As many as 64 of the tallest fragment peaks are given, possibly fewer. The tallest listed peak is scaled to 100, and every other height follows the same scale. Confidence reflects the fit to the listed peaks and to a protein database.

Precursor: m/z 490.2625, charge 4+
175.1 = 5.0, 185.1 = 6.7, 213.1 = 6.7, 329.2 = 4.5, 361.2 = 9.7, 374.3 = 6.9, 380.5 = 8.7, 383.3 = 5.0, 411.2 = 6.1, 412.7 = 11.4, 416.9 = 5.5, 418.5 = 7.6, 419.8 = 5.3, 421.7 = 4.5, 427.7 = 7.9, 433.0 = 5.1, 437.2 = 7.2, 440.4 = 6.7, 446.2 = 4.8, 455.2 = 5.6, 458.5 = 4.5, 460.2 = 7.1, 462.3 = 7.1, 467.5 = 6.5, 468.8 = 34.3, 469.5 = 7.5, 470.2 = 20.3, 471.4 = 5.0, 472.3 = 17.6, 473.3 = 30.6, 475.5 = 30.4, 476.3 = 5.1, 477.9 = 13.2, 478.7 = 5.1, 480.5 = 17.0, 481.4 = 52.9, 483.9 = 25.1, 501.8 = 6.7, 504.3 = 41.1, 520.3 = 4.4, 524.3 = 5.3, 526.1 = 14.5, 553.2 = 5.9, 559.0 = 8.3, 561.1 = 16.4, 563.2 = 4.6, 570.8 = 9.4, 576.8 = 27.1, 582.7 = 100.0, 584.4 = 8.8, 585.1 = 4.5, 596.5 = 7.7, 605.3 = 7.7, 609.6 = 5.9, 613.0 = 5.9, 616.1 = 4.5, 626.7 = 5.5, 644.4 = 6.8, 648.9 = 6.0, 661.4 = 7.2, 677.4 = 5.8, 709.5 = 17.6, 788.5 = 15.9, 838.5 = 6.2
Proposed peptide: IVAVGTPEAIAGNAHSHTGR
Match probability: 0.99
Mods: none | Elemental formula: C83H136N28O27 | Calculated monoisotopic mass: 1957.0130 Da | Precursor mass error: +4.0 ppm | Intensity explained: 47% | Bond coverage: 10 of 19 | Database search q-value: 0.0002 | Taxon: Acidithiobacillus caldus | Residues whose order the peaks leave open: I1-V2, G5-T6, P7-E8, G12-S16, H17-G19
Fragment matches:
m/z 175.1: y1
m/z 185.1: a2
m/z 213.1: b2
m/z 468.8: y9++
m/z 470.2: y4
m/z 471.4: y4 M+1
m/z 473.3: y14+++
m/z 504.3: y10++
m/z 526.1: y16+++
m/z 559.0: y17+++
m/z 561.1: y11++
m/z 576.8: y18-H2O+++ or b18+++
m/z 582.7: y18+++
m/z 596.5: y12++
m/z 709.5: y14++
m/z 788.5: y16++
m/z 838.5: b9

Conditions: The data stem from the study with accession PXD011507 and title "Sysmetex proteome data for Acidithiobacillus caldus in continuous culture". Sample origin: Acidithiobacillus caldus. Cleavage enzyme: trypsin. Setup: LTQ Orbitrap Elite, CID. Fragment tolerance: 0.5 m/z.